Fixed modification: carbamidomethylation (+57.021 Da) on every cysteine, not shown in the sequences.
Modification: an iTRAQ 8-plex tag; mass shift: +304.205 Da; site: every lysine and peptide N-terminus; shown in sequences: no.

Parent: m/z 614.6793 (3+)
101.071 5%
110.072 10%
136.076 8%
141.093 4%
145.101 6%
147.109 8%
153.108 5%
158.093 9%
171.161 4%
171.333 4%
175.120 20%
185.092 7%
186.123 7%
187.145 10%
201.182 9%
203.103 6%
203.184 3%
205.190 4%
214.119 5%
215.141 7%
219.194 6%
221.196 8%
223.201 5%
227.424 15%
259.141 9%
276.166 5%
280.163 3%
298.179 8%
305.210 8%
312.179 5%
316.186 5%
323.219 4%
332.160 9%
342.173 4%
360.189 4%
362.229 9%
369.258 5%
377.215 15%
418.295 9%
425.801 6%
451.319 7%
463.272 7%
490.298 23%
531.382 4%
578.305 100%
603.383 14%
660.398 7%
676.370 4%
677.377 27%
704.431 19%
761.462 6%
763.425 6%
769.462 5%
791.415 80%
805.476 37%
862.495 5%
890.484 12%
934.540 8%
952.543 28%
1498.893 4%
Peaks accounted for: 578.305 b3+, 791.415 b5+, 805.476 y7+, 952.543 y8+, 677.377 b4+, 490.298 y4+, 175.120 y1+, 704.431 y6+, 377.215 y3+, 603.383 y5+, 890.484 b6+, 158.093 y1-NH3+, 362.229 b1+, 259.141 y2-NH3+, 305.210 cleaved tag, 934.540 y8-H2O+, 185.092 int(TT-H2O), 186.123 int(VN-CO), 763.425 a5+, 203.103 int(TT), 276.166 y2+, 862.495 a6+, 214.119 int(VN), 316.186 int(TTI), 360.189 y3-NH3+
Best match: GTDVNVFTTILTTR (prob. 0.99)
Calculated mass: 1841.0201 Da
Intensity explained: 68%
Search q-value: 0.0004
Precursor neutral mass: 1841.016 Da
Order not fixed by the main ion series: T2-D3

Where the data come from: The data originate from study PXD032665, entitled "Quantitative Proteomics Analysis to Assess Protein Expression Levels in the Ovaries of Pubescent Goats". Sample origin: Capra hircus. Sample details: strain: Anhui white goat; material: ovary; itraq mix: prepubertal and pubertal ovaries. The digest was prepared with trypsin. The mass spectrometer used for acquisition was Q Exactive HF.